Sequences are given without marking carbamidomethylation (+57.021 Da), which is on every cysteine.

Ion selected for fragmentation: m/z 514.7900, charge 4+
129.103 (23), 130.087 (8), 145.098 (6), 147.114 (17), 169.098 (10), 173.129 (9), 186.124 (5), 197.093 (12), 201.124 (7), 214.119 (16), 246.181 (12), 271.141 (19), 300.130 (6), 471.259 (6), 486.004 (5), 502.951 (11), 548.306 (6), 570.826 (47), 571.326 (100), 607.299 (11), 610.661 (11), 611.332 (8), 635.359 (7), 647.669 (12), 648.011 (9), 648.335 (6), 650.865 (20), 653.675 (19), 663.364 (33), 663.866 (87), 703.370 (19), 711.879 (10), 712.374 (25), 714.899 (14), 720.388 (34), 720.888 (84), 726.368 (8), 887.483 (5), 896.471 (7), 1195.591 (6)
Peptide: [Carbamyl]-LTLFVNGQPRPLESSQVK [probable, 90%]
Modified residues: carbamylation on the N-terminus
Theoretical neutral mass: 2055.1113 Da
Precursor mass error: +9.5 ppm
Backbone bonds with an ion: 7 of 17
From protein: Protein TFG (TFG, Q92734)
Location: 86-103
Taxon: Homo sapiens
Observed mass: 2055.131 Da
Residues the ladder does not order: L1-V5, G7-Q8, P9-R10, P11-E13, S14-Q16
Identified fragments:
ion	m/z
y10++	570.826
y13++	720.388
y12++	663.364
a1+	129.103
internal VNG	271.141
y1+	147.114
y2+	246.181
y13-NH3++	711.879
y1-NH3+	130.087
y5+	548.306
internal NGQ	300.130
y8+	887.483

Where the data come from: The sample is from Homo sapiens. Enzyme: trypsin. MS/MS fragmentation: HCD.